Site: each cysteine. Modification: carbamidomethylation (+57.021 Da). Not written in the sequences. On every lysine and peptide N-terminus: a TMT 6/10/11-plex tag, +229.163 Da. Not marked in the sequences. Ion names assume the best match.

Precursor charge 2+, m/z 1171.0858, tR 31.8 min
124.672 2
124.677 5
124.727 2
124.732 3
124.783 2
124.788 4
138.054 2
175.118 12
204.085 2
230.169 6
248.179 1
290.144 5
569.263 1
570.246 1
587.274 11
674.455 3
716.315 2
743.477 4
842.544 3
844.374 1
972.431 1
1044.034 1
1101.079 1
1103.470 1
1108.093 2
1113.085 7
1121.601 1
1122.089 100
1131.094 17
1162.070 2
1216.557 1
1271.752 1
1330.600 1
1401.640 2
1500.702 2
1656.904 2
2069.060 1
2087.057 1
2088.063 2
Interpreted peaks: 175.12: y1; 290.14: y2; 587.27: y5; 716.32: y6; 844.37: y7; 972.43: y8; 1103.47: y9; 1216.56: y10; 1330.60: y11; 1401.64: y12; 1500.70: y13; 674.46: b2; 569.26: y5-H2O; 570.25: y5-NH3; 743.48: b3-H3PO4; 842.54: b4-H3PO4; 1271.75: b8-H3PO4; 1656.90: b11-H3PO4; 2069.06: b15-H3PO4; 1122.09: prec-H3PO4++; 1162.07: prec-H2O++; 230.17: intact tag
Assignment: SKS[+79.9663]VANLMQQEPAEDR, high
Modified residues: phosphorylation on S3; Elemental formula: C89[13C]8H164N25[15N]2O35PS; Theoretical neutral mass: 2340.1551 Da; Matched intensity: 75%; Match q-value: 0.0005; Organism: Danio rerio; Precursor neutral mass: 2340.157 Da; Order taken from the database: S1-K2, P12-E14

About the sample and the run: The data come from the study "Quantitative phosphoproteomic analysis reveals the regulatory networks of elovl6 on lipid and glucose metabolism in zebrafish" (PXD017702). Sample: Danio rerio. The protein sample was treated with trypsin for digestion. Note that the data were acquired on Q Exactive Plus with HCD fragmentation.